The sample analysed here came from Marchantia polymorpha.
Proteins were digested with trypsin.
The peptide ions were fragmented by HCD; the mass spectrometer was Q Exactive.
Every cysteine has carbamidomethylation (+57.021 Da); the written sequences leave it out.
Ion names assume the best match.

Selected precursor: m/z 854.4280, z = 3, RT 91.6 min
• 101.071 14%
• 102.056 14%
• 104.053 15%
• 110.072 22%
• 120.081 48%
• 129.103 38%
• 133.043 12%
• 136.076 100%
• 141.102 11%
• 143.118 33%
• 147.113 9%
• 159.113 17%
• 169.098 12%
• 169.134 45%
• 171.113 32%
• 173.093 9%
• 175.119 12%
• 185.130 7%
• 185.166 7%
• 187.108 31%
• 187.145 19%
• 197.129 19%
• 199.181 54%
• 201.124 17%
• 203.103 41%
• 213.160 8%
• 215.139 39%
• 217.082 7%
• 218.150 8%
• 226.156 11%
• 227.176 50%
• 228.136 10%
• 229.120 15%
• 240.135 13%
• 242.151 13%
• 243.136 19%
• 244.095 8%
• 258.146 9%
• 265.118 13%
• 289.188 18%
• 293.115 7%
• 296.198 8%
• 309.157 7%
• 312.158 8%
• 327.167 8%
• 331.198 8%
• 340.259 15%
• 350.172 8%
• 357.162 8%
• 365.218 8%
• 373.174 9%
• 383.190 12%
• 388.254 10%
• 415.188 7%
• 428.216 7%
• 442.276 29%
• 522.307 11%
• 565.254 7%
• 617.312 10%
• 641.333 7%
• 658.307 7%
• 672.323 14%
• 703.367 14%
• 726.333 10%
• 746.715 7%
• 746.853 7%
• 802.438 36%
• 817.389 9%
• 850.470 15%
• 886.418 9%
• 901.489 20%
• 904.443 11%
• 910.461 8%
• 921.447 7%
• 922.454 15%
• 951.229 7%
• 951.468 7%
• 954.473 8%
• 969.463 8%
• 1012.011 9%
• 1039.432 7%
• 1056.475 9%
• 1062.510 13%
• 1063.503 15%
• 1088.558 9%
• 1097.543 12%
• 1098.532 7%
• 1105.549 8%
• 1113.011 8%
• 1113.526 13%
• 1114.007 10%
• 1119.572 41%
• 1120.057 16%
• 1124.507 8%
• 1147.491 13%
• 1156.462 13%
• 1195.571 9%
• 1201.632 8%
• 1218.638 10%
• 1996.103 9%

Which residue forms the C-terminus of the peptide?
K = lysine.

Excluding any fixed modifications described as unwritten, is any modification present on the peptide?
No, none to report.

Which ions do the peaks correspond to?
101.07 immonium Q, 102.06 immonium E, 104.05 immonium M, 129.10 y1-H2O, 133.04 immonium C(cam), 143.12 a2, 147.11 y1, 171.11 b2, 201.12 y2-NH3, 218.15 y2, 240.14 b3-H2O, 242.15 int. AVA, 258.15 b3, 289.19 y3, 296.20 int. PVV, 327.17 b4-H2O, 357.16 int. CPV, 388.25 y4, 703.37 y7, 802.44 y8, 886.42 b9, 901.49 y9, 922.45 y18-NH3++, 969.46 b10-H2O, 1119.57 y11, 1147.49 b11, 1201.63 y12-NH3, 1218.64 y12

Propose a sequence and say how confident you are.
AVSSIDQNATCPVVSMVVDEAVAAK
Certainty: confident, 99%

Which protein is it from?
Uncharacterized protein (Mp_5g06580, A0AAF6BFM4), residues 4683 to 4707 (not unique: other genes encoding it, 1).

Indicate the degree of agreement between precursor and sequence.
Using the theoretical m/z of 854.4244, one obtains an error of +4.2 ppm.

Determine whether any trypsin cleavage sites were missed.
No.

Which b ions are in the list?
b2, b3, b9 and b11.